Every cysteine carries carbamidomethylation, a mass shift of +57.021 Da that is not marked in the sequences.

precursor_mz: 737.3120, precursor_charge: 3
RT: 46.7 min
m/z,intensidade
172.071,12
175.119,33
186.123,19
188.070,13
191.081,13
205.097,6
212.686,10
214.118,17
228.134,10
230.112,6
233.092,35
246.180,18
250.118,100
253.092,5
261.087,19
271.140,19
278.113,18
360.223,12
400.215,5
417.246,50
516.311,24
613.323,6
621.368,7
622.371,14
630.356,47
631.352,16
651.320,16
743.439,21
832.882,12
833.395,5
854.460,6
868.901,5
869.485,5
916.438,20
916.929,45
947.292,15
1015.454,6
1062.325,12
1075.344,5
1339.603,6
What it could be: {"NYDSNNYSEDDQINVGNVK, carrying a sodium ion in place of a proton (+21.982 Da) at an undetermined site": "about even"}
What each peak is: 172.07 GN internal; 186.12 NV-CO internal; 214.12 NV internal; 228.13 IN internal; 246.18 y2; 250.12 a2; 261.09 b2-NH3; 271.14 NVG internal; 278.11 b2; 360.22 y3; 400.22 y4-NH3; 417.25 y4; 516.31 y5; 613.32 y6-NH3; 630.36 y6; 743.44 y7; 1339.60 y12

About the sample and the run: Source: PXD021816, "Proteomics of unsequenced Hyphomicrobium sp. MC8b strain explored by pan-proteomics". The sample was sourced from Hyphomicrobium sp. MC8b. Cleaved with trypsin. Instrument = Q Exactive HF.